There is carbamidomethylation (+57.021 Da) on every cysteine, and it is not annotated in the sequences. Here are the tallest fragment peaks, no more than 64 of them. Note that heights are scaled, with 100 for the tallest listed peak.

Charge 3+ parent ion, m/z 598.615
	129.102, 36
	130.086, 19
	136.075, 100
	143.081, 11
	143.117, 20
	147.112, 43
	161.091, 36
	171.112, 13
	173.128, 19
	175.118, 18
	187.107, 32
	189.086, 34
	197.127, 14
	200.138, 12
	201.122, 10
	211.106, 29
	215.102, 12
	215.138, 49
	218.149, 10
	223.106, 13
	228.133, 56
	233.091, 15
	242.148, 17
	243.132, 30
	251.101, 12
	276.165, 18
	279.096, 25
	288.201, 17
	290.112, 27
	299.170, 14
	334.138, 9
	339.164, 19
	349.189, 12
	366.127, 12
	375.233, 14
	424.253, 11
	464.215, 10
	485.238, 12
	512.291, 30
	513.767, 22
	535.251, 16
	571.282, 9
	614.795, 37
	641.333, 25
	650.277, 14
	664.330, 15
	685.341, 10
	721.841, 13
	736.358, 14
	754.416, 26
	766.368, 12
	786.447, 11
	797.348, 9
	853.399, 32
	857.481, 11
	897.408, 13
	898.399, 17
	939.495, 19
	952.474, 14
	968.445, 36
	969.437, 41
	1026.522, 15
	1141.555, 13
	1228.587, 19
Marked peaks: 175.118 y1 +R; 276.165 y2 +T; 375.233 y3 +V; 512.291 y4 +H; 641.333 y5 +E; 754.416 y6 +L; 939.495 y8 +GQ; 1026.522 y9 +S; 513.767 y9^2+; 1141.555 y10 +D; 571.282 y10^2+; 1228.587 y11 +S; 614.795 y11^2+; 664.330 y12^2+ +V; 721.841 y13^2+ +D; 189.086 b2 +TS; 334.138 b3-H2O; 161.091 a2; 897.408 prec^2+; 299.170 internal GQL; 366.127 internal SYD; 136.075 imm Y
ID: TSYDVSDSGQLEHVTR
Est. probability: 0.99
Elemental formula: C74H116N22O30
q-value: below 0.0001
Source protein: ATP-dependent 6-phosphofructokinase (PFKP, A0A671Z1C6)
Location: 817-832
Protein's organism: Sparus aurata
Observed mass: 1792.823 Da
Order not shown by the fragments: T1-S2, G9-Q10

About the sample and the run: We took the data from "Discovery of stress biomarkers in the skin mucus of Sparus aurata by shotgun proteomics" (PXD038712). The sample was obtained from Sparus aurata. Sample details: material: skin mucus; treatment: hypoxia. Proteolysis: trypsin. MS instrument: Q Exactive.